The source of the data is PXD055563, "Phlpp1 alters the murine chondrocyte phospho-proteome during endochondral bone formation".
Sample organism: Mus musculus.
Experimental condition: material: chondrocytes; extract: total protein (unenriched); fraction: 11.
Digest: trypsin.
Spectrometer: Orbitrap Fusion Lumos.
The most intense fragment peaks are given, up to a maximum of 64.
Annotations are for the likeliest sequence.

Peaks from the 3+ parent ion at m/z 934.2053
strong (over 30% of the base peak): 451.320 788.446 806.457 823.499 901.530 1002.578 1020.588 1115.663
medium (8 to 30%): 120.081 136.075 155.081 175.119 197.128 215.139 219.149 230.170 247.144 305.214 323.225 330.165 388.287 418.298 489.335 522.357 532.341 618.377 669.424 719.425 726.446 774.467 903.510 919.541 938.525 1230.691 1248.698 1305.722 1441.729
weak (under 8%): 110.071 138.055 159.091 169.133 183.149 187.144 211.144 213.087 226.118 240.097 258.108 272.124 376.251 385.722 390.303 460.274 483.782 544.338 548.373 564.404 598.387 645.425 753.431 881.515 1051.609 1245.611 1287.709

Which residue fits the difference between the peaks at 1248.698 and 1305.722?
The spacing comes out at 57.024. That corresponds to glycine (G), residue mass 57.021.

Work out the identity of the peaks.
451.320 = y1+ | 522.357 = y2+ | 669.424 = y3+ | 726.446 = y4+ | 823.499 = y5+ | 938.525 = y6+ | 1051.609 = y7+ | 418.298 = b1+ | 489.335 = b2+ | 618.377 = b3+ | 719.425 = b4+ | 806.457 = b5+ | 919.541 = b6+ | 1020.588 = b7+ | 1248.698 = b9+ | 1305.722 = b10+ | 788.446 = b5-H2O+ | 901.530 = b6-H2O+ | 1002.578 = b7-H2O+ | 1115.663 = b8-H2O+ | 1230.691 = b9-H2O+ | 1287.709 = b10-H2O+ | 390.303 = a1+ | 155.081 = PG internal | 187.144 = LT-CO internal | 197.128 = LT-H2O internal | 213.087 = DP internal | 215.139 = LT internal | 219.149 = VF-CO internal | 247.144 = VF internal | 272.124 = DGV internal | 330.165 = TID internal | 120.081 = imm(F) | 305.214 = whole tag

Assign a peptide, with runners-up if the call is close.
(+304.21)-IAETSLTIDGVVFVIDPGFAK(+304.21)
Est. probability: 99%
Other candidates: none found